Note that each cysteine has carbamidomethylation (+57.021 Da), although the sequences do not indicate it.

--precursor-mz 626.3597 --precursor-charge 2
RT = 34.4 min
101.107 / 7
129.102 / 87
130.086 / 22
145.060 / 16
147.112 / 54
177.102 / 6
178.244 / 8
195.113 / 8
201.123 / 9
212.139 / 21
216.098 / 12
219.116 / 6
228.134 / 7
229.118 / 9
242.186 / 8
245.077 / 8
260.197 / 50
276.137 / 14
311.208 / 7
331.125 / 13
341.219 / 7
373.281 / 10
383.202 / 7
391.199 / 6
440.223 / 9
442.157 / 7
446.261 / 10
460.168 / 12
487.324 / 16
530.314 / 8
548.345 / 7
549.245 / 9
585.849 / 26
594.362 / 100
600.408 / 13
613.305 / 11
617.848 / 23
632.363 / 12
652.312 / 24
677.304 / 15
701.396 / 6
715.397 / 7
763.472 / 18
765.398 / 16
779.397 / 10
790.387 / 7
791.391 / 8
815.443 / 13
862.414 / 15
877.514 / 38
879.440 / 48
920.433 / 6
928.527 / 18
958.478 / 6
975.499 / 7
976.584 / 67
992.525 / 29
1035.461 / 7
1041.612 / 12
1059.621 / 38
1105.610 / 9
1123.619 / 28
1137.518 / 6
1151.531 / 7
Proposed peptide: KM[Oxidation]VNYLNLLK
Est. probability: 99%
Other candidates: none
Formula: C57H98N14O15S
Precursor mass error: -0.7 ppm
Observed mass: 1250.705 Da
Residues the ladder does not order: none
Ions assigned: [(147.112, "y1 +K"), (260.197, "y2 +L"), (373.281, "y3 +L"), (487.324, "y4 +N"), (600.408, "y5 +L"), (763.472, "y6 +Y"), (877.514, "y7 +N"), (976.584, "y8 +V"), (1123.619, "y9 +M[Oxidation]"), (276.137, "b2 +KM[Oxidation]"), (652.312, "b5 +VNY"), (765.398, "b6 +L"), (383.202, "b6(2+)"), (879.440, "b7 +N"), (440.223, "b7(2+)"), (992.525, "b8 +L"), (1105.610, "b9 +L"), (129.102, "y1-H2O"), (130.086, "y1-NH3"), (242.186, "y2-H2O"), (1059.621, "y9-CH4SO"), (212.139, "b2-CH4SO"), (311.208, "b3-CH4SO"), (701.396, "b6-CH4SO"), (815.443, "b7-CH4SO"), (862.414, "b7-NH3"), (928.527, "b8-CH4SO"), (975.499, "b8-NH3"), (1041.612, "b9-CH4SO"), (101.107, "a1"), (594.362, "precursor-CH4SO(2+)"), (617.848, "precursor-NH3(2+)"), (228.134, "int(LN)"), (341.219, "int(LNL)"), (391.199, "int(NYL)")]
Probable second peptide in the scan: LDNEM[Oxidation]SVADLK (2+, m/z 625.80): b2 229.118, y4 446.261, y6 632.363, y7 779.397, y10 1137.518

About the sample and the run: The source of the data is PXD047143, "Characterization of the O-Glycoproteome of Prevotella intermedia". Sample from Prevotella intermedia ATCC 25611 = DSM 20706. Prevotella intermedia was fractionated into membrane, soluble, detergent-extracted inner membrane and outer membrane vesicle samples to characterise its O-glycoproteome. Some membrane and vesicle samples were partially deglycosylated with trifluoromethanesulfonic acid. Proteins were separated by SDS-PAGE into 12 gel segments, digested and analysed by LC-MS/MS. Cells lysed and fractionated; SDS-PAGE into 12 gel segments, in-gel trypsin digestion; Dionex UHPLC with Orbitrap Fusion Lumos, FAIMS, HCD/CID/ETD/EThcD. Sample details: strain: ATCC 25611. Protein cleavage by trypsin. How were the spectra acquired? On Orbitrap Fusion Lumos, using HCD.